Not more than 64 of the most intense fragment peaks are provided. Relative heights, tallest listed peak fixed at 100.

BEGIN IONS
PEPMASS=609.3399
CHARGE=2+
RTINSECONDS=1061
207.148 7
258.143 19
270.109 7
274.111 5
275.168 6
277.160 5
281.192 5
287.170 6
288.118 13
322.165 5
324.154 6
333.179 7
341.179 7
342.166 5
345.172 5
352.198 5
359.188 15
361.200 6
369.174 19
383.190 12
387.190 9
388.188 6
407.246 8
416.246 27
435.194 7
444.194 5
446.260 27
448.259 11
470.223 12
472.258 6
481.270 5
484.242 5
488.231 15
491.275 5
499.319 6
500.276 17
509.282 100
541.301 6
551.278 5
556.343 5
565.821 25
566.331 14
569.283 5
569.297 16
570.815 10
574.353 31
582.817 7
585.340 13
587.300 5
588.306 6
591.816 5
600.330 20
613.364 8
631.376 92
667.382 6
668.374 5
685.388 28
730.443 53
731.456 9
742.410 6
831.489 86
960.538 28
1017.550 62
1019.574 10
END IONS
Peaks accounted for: 333.179 [y3], 446.260 [y4], 574.353 [y5], 631.376 [y6], 730.443 [y7], 831.489 [y8], 416.246 [y8++], 960.538 [y9], 1017.550 [y10], 509.282 [y10++], 565.821 [y11++], 258.143 [b3], 387.190 [b4], 488.231 [b5], 587.300 [b6], 556.343 [y5-H2O], 613.364 [y6-H2O], 407.246 [y8-H2O++], 472.258 [y9-NH3++], 500.276 [y10-H2O++], 369.174 [b4-H2O], 470.223 [b5-H2O], 569.297 [b6-H2O], 359.188 [a4], 600.330 [precursor-H2O++], 270.109 [internal GET-H2O], 288.118 [internal GET]
Best hit: SIGETVGKLGEK (prob. 99%)
Modifications: none
Monoisotopic mass: 1216.6663 Da
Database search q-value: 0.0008
Species: Cicer arietinum
Measured neutral mass: 1216.665 Da
Order taken from the database: G10-K12

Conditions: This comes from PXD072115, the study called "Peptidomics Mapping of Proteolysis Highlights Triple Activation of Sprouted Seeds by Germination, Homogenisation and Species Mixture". MS instrument: timsTOF Pro.